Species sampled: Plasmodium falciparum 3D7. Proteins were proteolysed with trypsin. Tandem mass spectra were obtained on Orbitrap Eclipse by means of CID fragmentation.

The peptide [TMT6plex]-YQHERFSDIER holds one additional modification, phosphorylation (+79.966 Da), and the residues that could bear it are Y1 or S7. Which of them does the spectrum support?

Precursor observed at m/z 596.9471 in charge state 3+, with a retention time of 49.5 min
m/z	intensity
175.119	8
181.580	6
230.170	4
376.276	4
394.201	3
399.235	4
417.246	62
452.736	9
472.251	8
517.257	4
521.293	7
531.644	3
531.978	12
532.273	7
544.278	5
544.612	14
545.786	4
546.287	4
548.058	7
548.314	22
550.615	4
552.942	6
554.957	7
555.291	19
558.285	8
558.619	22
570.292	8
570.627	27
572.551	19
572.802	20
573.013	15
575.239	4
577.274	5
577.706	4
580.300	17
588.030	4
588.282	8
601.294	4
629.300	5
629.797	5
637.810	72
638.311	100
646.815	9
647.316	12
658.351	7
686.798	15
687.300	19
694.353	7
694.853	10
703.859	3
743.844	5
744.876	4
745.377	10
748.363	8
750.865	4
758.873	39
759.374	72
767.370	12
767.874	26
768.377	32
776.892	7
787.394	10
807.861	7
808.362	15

The site turns out to be S7: [TMT6plex]-YQHERFS[Phospho]DIER. Take b5^2 at 472.251, b2 at 521.293 and b4 at 787.394: this evidence fits S7 and not Y1.

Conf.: high, 99%
Interpreted peaks: 175.119: y1, 417.246: y3, 532.273: y4, 521.293: b2, 658.351: b3, 787.394: b4, 394.201: b4^2, 472.251: b5^2, 545.786: b6^2, 686.798: b8^2, 807.861: b10^2, 399.235: y3-H2O, 601.294: y5-H3PO4, 748.363: y6-H3PO4, 452.736: y7-H3PO4^2, 517.257: y8-H3PO4^2, 580.300: b7-H3PO4^2, 637.810: b8-H3PO4^2, 694.353: b9-H3PO4^2, 758.873: b10-H3PO4^2, 230.170: intact tag, 546.287: b6^2 13C, 638.311: b8-H3PO4^2 13C, 687.300: b8^2 13C, 694.853: b9-H3PO4^2 13C